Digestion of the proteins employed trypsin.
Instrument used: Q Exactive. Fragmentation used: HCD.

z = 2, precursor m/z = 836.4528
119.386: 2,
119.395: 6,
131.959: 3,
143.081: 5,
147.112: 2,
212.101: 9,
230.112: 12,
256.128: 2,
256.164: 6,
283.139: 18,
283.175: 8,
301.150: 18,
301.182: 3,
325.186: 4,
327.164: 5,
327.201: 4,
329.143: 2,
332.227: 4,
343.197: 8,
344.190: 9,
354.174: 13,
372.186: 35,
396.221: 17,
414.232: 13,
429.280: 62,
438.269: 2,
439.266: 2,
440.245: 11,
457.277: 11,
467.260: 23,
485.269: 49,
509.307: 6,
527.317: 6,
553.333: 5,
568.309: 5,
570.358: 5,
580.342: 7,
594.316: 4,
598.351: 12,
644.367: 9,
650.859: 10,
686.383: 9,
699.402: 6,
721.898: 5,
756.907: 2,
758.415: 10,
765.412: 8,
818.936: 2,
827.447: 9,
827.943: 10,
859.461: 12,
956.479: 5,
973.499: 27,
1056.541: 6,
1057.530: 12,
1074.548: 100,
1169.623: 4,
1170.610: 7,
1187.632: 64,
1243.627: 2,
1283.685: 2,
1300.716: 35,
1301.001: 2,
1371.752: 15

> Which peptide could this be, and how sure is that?
AASAALITNTNSQPK[Carbamidomethyl]K, 90%

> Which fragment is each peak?
b2 (143.08) | y1 (147.11) | b3-H2O (212.10) | b3 (230.11) | internal-AAL (256.16) | b4-H2O (283.14) | internal-PK[Carbamidomethyl] (283.18) | b4 (301.15) | y2 (332.23) | internal-SAAL (343.20) | a5 (344.19) | b5-H2O (354.17) | b5 (372.19) | y3 (429.28) | a6 (457.28) | b6-H2O (467.26) | b6 (485.27) | a7 (570.36) | b7-H2O (580.34) | y10++ (594.32) | b7 (598.35) | y5 (644.37) | y11++ (650.86) | y12++ (686.38) | b8 (699.40) | y13++ (721.90) | y14-NH3++ (756.91) | y6 (758.42) | y14++ (765.41) | p-H2O++ (827.45) | p-NH3++ (827.94) | y7 (859.46) | y8-NH3 (956.48) | y8 (973.50) | y9-H2O (1056.54) | y9-NH3 (1057.53) | y9 (1074.55) | y10-H2O (1169.62) | y10-NH3 (1170.61) | y10 (1187.63) | b13 (1243.63) | y11-NH3 (1283.69) | y11 (1300.72) | y12 (1371.75)